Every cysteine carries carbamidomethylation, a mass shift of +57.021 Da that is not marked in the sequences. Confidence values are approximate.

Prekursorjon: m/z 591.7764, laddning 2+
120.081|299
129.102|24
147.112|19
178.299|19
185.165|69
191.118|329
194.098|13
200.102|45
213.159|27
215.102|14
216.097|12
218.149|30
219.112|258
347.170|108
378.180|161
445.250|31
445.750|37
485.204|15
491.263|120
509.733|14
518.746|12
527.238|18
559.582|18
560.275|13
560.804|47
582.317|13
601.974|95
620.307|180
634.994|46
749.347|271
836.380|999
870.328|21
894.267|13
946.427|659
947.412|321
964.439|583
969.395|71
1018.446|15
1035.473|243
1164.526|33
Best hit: FAQSEELCAK (0.99)
Elemental formula: C50H79N13O18S
Calculated monoisotopic mass: 1181.5387 Da
Intensity explained: 88%
Protein's organism: Homo sapiens
Measured neutral mass: 1181.538 Da
Termini: one end was not made by the enzyme
Residues the ladder does not order: none
Peaks accounted for:
ion	m/z
y7	836.380
y8-H2O	946.427
y8	964.439
a2	191.118
y8-NH3	947.412
imm(F)	120.081
y6	749.347
b2	219.112
y9	1035.473
y5	620.307
y3	378.180
y4	491.263
b3	347.170
int AQ	200.102
y2	218.149
y1-H2O	129.102
y1	147.112
y9-NH3++	509.733
int QS	216.097

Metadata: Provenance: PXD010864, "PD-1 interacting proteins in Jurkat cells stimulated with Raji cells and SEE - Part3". The specimen is from Homo sapiens. Experimental condition: strain: Jurkat T cells with Raji B cells; material: cell lysate; extract: Strep-Tactin affinity purification of PD-1 complexes. Proteins were subjected to digestion with trypsin. Acquisition instrument: Orbitrap Fusion Lumos. The software merged each recognised isotope cluster into one peak at charge 1.